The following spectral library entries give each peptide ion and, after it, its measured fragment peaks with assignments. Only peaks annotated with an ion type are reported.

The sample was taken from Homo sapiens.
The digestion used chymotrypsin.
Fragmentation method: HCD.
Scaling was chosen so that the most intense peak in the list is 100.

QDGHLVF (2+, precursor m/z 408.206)
(101.07, 7.0) (a1)
(110.07, 7.1) (Imm-H)
(120.08, 100.0) (Imm-F)
(166.09, 65.8) (y1)
(185.17, 5.8) (LV-CO internal)
(195.09, 7.7) (GH internal)
(210.59, 5.2) (b4-H2O++)
(213.16, 2.6) (LV internal)
(227.07, 5.2) (b2-NH3)
(251.15, 2.3) (HL internal)
(265.16, 7.6) (y2)
(267.13, 13.2) (b5-H2O++)
(276.13, 3.4) (b5++)
(308.17, 11.4) (GHL internal)
(310.12, 12.2) (DGH internal)
(316.66, 2.6) (b6-H2O++)
(410.18, 4.1) (a4)
(420.16, 47.5) (b4-H2O)
(421.15, 92.5) (b4-NH3)
(423.20, 9.8) (DGHL internal)
(438.17, 23.6) (b4)
(523.26, 8.4) (a5)
(533.25, 16.7) (b5-H2O)
(534.23, 46.2) (b5-NH3)
(551.26, 15.8) (b5)
(633.30, 8.1) (b6-NH3)
Assignment confidence: very likely, 90%